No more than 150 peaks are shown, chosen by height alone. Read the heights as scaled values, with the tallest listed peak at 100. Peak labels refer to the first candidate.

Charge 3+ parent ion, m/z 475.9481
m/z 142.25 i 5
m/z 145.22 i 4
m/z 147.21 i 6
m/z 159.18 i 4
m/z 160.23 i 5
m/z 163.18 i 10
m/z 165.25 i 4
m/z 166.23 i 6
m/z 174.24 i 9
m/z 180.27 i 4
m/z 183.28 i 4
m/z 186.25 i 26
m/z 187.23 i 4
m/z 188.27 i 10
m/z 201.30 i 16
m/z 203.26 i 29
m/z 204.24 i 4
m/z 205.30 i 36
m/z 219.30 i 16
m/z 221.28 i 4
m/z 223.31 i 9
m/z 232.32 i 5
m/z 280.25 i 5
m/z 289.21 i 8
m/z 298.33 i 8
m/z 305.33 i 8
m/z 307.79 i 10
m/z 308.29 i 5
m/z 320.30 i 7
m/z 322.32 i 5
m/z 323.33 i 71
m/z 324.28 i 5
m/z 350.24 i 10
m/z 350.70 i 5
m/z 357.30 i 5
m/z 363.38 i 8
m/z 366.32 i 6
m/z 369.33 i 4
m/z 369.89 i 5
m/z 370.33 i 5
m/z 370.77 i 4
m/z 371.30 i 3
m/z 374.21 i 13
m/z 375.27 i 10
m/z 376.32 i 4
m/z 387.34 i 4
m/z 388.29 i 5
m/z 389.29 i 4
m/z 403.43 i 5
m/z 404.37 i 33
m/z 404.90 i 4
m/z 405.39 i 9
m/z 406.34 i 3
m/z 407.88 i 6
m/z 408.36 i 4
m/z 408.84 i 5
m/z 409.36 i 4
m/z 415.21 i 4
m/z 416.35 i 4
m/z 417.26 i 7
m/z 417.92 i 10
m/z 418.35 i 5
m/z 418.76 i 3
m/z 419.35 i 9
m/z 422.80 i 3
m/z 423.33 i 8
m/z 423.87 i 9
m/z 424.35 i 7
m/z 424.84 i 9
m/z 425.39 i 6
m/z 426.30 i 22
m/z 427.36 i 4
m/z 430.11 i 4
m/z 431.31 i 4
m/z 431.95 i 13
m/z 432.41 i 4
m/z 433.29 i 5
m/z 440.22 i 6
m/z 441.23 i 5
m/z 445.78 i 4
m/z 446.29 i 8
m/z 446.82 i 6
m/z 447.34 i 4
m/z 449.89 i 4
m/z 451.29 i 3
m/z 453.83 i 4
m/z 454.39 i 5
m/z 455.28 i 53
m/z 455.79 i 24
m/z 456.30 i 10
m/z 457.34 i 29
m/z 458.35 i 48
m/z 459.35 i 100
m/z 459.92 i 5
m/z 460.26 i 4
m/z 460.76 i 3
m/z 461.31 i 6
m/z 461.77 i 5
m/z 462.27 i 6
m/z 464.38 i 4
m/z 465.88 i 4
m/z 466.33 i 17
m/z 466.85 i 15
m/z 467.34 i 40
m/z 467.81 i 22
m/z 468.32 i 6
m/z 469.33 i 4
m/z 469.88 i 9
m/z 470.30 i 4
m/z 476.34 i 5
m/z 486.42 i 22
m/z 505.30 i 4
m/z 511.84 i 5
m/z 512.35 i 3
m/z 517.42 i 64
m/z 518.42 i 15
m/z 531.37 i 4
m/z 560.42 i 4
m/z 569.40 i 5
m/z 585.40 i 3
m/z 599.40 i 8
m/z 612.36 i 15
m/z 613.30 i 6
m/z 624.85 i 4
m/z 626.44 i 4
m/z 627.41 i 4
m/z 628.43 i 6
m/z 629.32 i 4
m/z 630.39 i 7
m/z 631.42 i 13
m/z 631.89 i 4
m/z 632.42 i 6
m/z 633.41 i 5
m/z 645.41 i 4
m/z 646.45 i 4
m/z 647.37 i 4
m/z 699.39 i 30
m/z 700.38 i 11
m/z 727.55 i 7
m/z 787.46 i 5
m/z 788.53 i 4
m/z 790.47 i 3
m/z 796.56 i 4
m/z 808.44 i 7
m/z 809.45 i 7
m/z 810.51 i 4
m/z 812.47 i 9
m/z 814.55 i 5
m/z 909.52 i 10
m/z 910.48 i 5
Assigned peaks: 289.21 = y2+ +NR | 426.30 = y3+ +H | 612.36 = y4+ +W | 699.39 = y5+ +S | 350.24 = y5++ | 812.47 = y6+ +L | 909.52 = y7+ +P | 455.28 = y7++ | 404.37 = b1+ +[iTRAQ8plex]-V | 517.42 = b2+ +L | 727.55 = b4+ +PL | 814.55 = b5+ +S | 159.18 = W immonium | 427.36 = y3+ iso1 | 518.42 = b2+ iso1 | 613.30 = y4+ iso1 | 700.38 = y5+ iso1 | 910.48 = y7+ iso1
Best hit: [iTRAQ8plex]-VLPLSWHNR
Probability: 99%
PTMs: an iTRAQ 8-plex tag on the N-terminus | Molecular formula: C59[13C]7H104N19[15N]O15 | Precursor mass error: +2.1 ppm | Intensity explained: 21% | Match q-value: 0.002 | Taxon: Rattus norvegicus | Measured neutral mass: 1424.822 Da

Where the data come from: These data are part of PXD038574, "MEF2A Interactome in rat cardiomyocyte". Sample species: Rattus norvegicus. Experimental condition: strain: Sprague Dawley; material: primary neonatal cardiomyocytes; treatment: anti-Flag immunoprecipitation; medium: DMEM/F12 with 10% fetal bovine serum; mixed conditions: 3 Flag-MEF2A transfected and 3 non-transfected control IPs. Proteins were cut into peptides with trypsin. MS/MS on Orbitrap Fusion, fragmentation by CID. Fragment masses are of low resolution, good to about 0.5 m/z.